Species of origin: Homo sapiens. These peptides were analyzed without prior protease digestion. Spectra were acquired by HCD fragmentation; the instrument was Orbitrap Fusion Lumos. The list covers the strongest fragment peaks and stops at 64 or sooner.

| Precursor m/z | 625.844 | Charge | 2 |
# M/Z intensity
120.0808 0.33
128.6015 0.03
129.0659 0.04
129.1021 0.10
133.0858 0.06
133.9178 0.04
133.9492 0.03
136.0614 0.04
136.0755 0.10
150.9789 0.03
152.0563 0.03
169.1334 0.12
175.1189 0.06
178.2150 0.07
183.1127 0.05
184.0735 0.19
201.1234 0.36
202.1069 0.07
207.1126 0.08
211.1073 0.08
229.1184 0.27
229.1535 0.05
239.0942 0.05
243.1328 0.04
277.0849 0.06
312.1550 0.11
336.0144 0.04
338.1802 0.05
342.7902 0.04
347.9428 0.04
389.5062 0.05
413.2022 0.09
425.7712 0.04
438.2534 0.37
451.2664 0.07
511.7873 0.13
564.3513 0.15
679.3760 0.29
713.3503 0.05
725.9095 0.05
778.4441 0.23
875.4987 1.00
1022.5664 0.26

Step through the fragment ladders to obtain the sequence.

Converting the precursor at m/z 625.844 (2+) to neutral mass gives 1249.673 Da.

y series read C-terminus first; origin at water plus a proton (19.018):
y1 175.1189: +156.1011 = R
y2 338.1802: +163.0613 = Y
y3 451.2664: +113.0862 = L/I
y4 564.3513: +113.0849 = L/I
y5 679.3760: +115.0247 = D
y6 778.4441: +99.0681 = V
y7 875.4987: +97.0546 = P
y8 1022.5664: +147.0677 = F
From the last y ion up to MH+: 228.11 = perhaps D + L/I, or E + V (order unknown)

That gives <gap 228.11>FPVDLLYR; these steps do not settle the rest. I and L are not distinguished.

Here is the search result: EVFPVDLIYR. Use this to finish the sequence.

228.11 Da is EV, whose residues add up to 228.111.
Calculated mass 1249.671 Da; observed 1249.673 Da.

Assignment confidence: 0.99
Fragment matches: 120.0808 = immonium F, 136.0755 = immonium Y, 175.1189 = y_1, 201.1234 = a_2, 211.1073 = b_2-H2O, 229.1184 = b_2, 312.1550 = internal-PVD, 338.1802 = y_2, 438.2534 = y_7++, 451.2664 = y_3, 511.7873 = y_8++, 564.3513 = y_4, 679.3760 = y_5, 778.4441 = y_6, 875.4987 = y_7, 1022.5664 = y_8